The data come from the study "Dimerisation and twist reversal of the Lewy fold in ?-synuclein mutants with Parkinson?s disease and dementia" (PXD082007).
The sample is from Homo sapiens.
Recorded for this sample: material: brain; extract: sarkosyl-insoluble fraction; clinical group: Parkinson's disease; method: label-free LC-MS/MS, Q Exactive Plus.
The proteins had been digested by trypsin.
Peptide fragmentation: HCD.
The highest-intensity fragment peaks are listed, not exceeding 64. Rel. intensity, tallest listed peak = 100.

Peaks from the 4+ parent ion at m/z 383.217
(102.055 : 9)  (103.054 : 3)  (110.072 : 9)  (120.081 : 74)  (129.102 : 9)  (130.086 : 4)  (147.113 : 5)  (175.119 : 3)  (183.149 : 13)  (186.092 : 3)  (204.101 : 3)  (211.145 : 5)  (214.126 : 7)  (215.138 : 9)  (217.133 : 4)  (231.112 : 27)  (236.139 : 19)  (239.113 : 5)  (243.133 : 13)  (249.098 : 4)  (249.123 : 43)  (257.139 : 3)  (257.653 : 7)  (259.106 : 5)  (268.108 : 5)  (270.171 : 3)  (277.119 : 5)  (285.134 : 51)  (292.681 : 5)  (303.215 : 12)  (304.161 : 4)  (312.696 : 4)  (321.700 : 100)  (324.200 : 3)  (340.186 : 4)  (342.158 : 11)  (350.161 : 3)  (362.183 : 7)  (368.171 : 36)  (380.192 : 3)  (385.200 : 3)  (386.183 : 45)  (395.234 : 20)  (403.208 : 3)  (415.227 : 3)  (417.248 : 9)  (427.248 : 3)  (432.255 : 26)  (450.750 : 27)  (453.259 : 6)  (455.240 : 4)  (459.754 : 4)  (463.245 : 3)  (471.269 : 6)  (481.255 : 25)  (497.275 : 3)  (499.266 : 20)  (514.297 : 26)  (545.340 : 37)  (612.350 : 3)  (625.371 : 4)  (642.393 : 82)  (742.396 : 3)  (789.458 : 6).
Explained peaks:
147.113  y1 +K
303.215  y2 +R
432.255  y3 +E
545.340  y4 +L
642.393  y5 +P
321.700  y5^2
789.458  y6 +F
395.234  y6^2
459.754  y7^2 +E
285.134  b2 +FH
386.183  b3 +T
499.266  b4 +I
612.350  b5 +I
129.102  y1-18
130.086  y1-17
415.227  y3-17
625.371  y5-17
312.696  y5-18^2
450.750  y7-18^2
368.171  b3-18
481.255  b4-18
257.139  a2
471.269  a4
183.149  int PL-28
211.145  int PL
215.138  int TI
239.113  int HT
243.133  int IE
249.123  int EF-28
259.106  int EF-18
277.119  int EF
340.186  int PLE
102.055  E immonium
110.072  H immonium
120.081  F immonium
Sequences that fit:
1. FHTIIEFPLERK (prob. 0.99)
Modifications: none; Calculated mass: 1528.8402 Da; Explained intensity: 80%; Organism: Homo sapiens; Residues whose order the peaks leave open: F1-H2